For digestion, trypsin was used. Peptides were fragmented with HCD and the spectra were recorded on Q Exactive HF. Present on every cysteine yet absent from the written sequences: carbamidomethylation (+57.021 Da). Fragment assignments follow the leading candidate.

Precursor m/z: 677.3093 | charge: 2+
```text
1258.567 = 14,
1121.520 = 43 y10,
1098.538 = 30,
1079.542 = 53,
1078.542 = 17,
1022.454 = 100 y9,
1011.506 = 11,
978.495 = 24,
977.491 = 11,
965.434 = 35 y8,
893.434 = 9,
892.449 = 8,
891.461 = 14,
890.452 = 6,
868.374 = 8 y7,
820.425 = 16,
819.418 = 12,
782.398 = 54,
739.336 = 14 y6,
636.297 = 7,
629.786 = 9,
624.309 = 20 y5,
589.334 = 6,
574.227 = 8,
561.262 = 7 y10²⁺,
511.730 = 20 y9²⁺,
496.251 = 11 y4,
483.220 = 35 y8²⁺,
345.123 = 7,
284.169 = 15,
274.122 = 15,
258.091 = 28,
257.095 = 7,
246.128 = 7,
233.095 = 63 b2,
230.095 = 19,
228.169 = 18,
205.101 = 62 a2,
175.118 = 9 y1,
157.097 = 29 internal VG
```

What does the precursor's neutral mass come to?
The expression (m/z − 1.00728) × 2 evaluates to 1352.604 Da.

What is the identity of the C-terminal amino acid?
Arginine (R)

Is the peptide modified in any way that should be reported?
No, nothing to report.

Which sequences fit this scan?
1. TMVGPEDQGTYR - very strong

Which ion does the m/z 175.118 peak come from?
mz=175.118; ion=y1; description=the last residue (R), charge 1+

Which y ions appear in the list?
y1, y4, y5, y6, y7, y8, y9 and y10.

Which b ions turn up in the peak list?
b2.

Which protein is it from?
Izumo sperm-oocyte fusion 1 (IZUMO1, A0A3Q2KUM8), residues 221 to 232.